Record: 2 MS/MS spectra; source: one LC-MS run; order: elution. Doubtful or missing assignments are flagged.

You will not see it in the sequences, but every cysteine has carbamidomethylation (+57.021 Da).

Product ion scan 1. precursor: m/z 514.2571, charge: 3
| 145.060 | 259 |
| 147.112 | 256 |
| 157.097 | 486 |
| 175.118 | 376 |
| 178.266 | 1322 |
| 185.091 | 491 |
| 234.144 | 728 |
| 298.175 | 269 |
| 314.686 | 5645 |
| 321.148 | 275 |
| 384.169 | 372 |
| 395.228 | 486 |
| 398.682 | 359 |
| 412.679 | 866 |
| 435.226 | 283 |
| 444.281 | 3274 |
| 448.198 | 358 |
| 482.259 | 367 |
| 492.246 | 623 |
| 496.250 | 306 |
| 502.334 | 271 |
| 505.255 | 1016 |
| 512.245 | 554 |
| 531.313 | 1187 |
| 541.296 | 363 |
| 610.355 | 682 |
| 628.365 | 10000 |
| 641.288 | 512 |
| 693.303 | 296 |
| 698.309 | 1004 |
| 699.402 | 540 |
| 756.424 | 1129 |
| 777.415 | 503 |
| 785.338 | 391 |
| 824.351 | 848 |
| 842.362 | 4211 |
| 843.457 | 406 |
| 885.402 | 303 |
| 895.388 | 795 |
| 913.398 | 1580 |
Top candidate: unidentified

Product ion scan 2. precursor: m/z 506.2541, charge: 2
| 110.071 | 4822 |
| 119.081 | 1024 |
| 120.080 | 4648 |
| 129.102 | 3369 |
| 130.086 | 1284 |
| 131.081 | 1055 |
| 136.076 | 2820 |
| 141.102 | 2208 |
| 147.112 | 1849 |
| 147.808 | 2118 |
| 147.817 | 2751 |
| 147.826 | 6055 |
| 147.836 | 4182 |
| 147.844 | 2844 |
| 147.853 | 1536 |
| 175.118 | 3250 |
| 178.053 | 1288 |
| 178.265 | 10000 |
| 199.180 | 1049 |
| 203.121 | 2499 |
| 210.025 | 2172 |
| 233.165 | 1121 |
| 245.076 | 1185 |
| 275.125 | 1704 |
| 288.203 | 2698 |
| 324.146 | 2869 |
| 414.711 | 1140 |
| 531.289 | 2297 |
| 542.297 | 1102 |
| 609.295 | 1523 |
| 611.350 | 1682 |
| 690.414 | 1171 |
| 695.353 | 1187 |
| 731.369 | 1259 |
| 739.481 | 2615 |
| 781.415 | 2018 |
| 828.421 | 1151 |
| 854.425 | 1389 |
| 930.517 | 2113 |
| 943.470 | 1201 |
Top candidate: unidentified

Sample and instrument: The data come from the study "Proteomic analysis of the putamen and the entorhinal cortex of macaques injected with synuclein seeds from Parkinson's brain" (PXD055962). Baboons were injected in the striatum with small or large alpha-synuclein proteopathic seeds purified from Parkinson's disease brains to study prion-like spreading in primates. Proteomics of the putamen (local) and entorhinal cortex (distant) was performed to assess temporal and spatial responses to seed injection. Experimental condition: organism: Papio (baboon). Proteolysis: trypsin. Recorded with HCD fragmentation (instrument: Orbitrap Fusion Lumos).